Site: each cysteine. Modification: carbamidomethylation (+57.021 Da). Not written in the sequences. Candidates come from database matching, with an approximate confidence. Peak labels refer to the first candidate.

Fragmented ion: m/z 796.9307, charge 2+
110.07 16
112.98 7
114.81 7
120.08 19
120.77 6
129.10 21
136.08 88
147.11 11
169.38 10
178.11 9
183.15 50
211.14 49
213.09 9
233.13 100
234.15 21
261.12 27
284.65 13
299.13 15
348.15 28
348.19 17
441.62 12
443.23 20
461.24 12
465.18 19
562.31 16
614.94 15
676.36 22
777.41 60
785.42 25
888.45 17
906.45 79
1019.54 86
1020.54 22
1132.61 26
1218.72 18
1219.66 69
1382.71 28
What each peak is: y1 +K (147.11); y2 +S (234.15); y3 +N (348.19); y5 +TL (562.31); y6 +N (676.36); y7 +T (777.41); y8 +E (906.45); y9 +L (1019.54); y10 +I (1132.61); y11 +S (1219.66); y12 +Y (1382.71); b2 +IP (211.14); b4 +YS (461.24); y1-H2O (129.10); y8-H2O (888.45); b4-H2O (443.23); a2 (183.15); int(PY-CO) (233.13); int(PY) (261.12); int(PYS) (348.15); imm. Y (136.08)
ID: IPYSILETNTLNSK
P(correct): 50%
Could also be: IPYSLLETNTLNSK (50%)
Mass alone cannot separate the I and L versions.
Measured neutral mass: 1591.847 Da

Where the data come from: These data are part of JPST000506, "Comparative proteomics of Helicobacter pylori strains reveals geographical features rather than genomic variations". Sample conditions: organism: Helicobacter pylori. The proteins were cleaved with trypsin.